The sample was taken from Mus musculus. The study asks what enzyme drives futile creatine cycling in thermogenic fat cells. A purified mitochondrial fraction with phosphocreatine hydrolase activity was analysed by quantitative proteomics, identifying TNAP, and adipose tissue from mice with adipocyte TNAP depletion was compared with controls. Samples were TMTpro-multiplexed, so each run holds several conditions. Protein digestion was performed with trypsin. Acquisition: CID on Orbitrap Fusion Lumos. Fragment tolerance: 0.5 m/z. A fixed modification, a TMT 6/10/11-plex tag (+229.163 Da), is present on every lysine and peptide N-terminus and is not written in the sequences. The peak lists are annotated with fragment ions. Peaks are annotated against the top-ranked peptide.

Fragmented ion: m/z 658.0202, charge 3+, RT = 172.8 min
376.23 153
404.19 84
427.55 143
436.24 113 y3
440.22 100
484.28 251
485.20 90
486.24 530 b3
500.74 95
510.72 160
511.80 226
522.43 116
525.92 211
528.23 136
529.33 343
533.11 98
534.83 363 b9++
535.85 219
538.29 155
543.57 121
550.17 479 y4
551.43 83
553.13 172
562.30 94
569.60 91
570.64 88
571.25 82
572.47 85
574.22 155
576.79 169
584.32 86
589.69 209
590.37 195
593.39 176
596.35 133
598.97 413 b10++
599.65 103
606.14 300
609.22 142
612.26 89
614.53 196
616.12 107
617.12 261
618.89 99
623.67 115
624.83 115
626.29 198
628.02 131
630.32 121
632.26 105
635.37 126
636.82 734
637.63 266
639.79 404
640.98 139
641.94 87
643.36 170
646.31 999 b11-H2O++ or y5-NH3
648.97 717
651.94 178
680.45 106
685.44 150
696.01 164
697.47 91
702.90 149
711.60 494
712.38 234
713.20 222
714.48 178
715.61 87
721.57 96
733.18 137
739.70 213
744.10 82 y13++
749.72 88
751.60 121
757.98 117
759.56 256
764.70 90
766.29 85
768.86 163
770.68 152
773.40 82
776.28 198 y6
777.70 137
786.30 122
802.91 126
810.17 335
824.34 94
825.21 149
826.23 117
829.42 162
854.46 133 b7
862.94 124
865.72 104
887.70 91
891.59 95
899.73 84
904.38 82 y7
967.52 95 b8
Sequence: NAAPGVDLTQLLNNM(+15.99)R (prob. 0.99)
Calculated monoisotopic mass: 1971.0410 Da; Backbone bonds with an ion: 7 of 15; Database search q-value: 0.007; Precursor neutral mass: 1971.039 Da; Peptide ends: one end was not made by the enzyme; Order taken from the database: N1-A3, P4-D7, N14-R16